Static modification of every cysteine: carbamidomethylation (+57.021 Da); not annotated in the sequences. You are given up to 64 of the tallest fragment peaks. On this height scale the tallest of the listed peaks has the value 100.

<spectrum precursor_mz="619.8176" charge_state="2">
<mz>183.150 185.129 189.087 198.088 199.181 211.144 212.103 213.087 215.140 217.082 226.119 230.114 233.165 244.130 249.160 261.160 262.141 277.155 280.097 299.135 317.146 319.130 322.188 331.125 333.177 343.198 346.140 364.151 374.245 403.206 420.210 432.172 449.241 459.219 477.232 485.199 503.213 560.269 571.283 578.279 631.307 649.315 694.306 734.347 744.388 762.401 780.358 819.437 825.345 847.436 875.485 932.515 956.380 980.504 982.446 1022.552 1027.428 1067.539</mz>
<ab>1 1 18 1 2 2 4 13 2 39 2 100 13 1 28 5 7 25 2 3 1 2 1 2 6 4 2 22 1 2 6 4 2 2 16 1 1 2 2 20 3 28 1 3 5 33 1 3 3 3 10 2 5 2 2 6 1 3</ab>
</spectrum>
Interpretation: SEFILATGSADK
Certainty: firm
Alternative assignments: n/a
Molecular formula: C54H87N13O20 | Calculated monoisotopic mass: 1237.6190 Da | Mass error: +1.3 ppm | Explained intensity: 74% | Termini: one end was not made by the enzyme | Stretches of unproven order: S1-E2, D11-K12
Matched peaks: int LA at 185.129, a2 at 189.087, int ATG-18 at 212.103, b2 at 217.082, int ATG at 230.114, int FI-28 at 233.165, y2-18 at 244.130, int FI at 261.160, y2 at 262.141, int ATGS at 317.146, int GSAD at 331.125, y3 at 333.177, int LATG at 343.198, b3-18 at 346.140, b3 at 364.151, int FIL at 374.245, y4 at 420.210, a4 at 449.241, b4 at 477.232, y6-18 at 560.269, y6 at 578.279, y7-18 at 631.307, y7 at 649.315, b7-18 at 744.388, b7 at 762.401, y9 at 875.485, y10 at 1022.552

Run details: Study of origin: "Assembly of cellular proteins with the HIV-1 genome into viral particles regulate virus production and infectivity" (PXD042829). Sample species: Homo sapiens. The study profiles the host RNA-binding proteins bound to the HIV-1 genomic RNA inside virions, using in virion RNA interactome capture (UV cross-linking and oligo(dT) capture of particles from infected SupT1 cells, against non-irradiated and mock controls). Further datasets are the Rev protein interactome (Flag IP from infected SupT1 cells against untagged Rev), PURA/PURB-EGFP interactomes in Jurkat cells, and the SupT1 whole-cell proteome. Recorded for this sample: strain: SupT1; material: whole-cell lysate; dataset: whole-cell proteome. Cleaved with trypsin. The mass spectrometer used for acquisition was Q Exactive. Peaks come from MaxQuant's processed lists, in which most multiply charged fragments are given as 1+.